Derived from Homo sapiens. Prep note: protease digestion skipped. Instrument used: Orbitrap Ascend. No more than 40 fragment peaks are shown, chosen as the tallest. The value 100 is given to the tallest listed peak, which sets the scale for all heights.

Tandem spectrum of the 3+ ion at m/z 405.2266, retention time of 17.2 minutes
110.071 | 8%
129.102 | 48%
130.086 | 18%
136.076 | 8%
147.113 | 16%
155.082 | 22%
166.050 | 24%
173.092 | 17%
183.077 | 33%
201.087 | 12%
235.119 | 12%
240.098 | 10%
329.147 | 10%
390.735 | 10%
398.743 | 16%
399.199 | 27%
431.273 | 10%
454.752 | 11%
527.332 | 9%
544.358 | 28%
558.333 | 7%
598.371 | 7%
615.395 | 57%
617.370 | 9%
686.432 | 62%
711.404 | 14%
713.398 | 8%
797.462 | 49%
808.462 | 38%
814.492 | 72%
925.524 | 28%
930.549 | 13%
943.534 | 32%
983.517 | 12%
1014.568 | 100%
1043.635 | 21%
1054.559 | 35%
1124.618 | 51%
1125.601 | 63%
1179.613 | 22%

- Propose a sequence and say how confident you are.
  1) AQAEQAALRQK	confident, 99%

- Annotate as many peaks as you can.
  147.113 y1, 431.273 y3, 544.358 y4, 615.395 y5, 686.432 y6, 814.492 y7, 943.534 y8, 1014.568 y9, 129.102 y1-H2O, 130.086 y1-NH3, 527.332 y4-NH3, 598.371 y5-NH3, 797.462 y7-NH3, 925.524 y8-H2O, 1124.618 y10-H2O, 1125.601 y10-NH3, 183.077 b2-NH3, 173.092 internal-AE-CO, 201.087 internal-AE, 329.147 internal-QAE

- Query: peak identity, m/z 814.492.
  What appears at m/z 814.492 is y7, namely the last 7 residues (QAALRQK), charge 1+.

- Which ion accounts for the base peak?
  Identity of m/z 1014.568: y9 - the last 9 residues (AEQAALRQK), charge 1+.

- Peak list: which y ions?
  y1, y3, y4, y5, y6, y7, y8 and y9.